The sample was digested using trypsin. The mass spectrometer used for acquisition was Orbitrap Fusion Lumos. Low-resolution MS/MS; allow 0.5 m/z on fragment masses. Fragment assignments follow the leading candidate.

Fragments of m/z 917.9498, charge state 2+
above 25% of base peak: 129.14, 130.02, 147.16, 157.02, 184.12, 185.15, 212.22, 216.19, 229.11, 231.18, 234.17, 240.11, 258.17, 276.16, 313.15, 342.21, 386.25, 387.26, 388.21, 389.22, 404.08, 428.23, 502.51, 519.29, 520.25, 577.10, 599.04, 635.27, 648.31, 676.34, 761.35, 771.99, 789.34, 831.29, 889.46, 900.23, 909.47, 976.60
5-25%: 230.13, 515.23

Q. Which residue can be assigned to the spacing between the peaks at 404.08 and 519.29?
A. Gap of 115.21 observed, consistent with residue mass 115.03 for aspartate (D).

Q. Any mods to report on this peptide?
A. No modifications to list.

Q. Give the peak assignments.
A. y1 147.16, y3 404.08, y4 519.29, y7 831.29, b5 577.10, b6 676.34, b7 789.34, a1 129.14, a6 648.31, y2 or a2 276.16, y9-H2O 2+ or y9-NH3 2+ 515.23

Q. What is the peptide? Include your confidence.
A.
  RFSEGVLQSPSQDQEK - 99%

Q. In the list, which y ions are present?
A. y1, y3, y4 and y7.

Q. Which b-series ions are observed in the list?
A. b5, b6 and b7.

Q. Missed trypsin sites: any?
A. 1 missed: after R1.